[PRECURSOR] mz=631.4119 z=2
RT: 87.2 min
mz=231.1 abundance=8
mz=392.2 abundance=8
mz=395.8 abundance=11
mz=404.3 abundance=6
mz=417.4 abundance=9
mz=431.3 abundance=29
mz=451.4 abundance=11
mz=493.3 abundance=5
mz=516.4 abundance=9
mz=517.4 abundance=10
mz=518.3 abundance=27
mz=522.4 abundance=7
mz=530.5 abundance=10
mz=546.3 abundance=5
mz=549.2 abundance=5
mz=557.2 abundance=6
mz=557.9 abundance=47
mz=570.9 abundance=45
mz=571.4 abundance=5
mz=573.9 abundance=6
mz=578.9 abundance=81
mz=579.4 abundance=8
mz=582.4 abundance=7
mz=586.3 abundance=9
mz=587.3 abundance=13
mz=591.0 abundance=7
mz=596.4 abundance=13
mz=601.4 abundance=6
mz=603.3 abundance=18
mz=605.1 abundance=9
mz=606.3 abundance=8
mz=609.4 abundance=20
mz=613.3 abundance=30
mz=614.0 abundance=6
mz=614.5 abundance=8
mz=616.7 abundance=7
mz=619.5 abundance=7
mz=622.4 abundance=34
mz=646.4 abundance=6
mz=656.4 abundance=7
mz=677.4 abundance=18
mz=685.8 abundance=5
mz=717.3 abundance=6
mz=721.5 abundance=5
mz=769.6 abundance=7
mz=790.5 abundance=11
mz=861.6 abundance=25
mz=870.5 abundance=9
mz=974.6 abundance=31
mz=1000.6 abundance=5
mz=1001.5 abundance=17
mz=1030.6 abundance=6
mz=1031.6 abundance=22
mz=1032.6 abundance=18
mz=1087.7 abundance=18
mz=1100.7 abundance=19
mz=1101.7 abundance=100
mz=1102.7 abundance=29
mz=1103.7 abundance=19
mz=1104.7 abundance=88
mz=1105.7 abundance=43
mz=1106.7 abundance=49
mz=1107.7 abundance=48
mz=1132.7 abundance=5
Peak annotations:
- 622.4: p-H2O(2+)
- 974.6: b7
- 861.6: b6
- 677.4: b4
- 1087.7: b8
- 790.5: b5
- 870.5: y8
- 392.2: b1
- 656.4: y6
- 769.6: y7
- 493.3: b2
Sequence: [TMTpro]-STLALALLR
ID confidence: firm
Lower-ranked matches: none close
Precursor error: +0.2 ppm
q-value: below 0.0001
Observed mass: 1260.809 Da
Order not fixed by the main ion series: none

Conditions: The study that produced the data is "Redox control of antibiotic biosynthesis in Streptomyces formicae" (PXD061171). The sample material stems from Streptomyces formicae. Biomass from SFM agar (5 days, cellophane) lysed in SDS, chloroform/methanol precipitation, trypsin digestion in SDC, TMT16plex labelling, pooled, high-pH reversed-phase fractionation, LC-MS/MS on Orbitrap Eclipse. Sample conditions: material: whole-cell biomass; medium: SFM agar; time: 5 days growth. Enzymatic digestion was performed using trypsin. These are CID spectra acquired on Orbitrap Eclipse. Fragment tolerance: 0.5 m/z.